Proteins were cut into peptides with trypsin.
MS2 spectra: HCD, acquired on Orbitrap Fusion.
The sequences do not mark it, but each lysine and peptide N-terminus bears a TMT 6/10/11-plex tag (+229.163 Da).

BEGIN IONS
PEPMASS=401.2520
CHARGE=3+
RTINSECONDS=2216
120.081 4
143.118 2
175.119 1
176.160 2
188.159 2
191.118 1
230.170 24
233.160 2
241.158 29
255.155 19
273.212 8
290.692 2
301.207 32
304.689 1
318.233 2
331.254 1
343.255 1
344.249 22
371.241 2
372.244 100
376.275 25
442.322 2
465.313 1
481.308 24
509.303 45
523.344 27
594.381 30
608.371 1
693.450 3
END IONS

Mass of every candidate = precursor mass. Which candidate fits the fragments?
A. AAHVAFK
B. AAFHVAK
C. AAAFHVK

Answer: A

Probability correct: 0.99
Assigned peaks: 376.275 y1, 523.344 y2, 594.381 y3, 693.450 y4, 301.207 b1, 372.244 b2, 509.303 b3, 255.155 b3^2+, 608.371 b4, 304.689 b4^2+, 273.212 a1, 344.249 a2, 481.308 a3, 120.081 Imm-F, 230.170 intact tag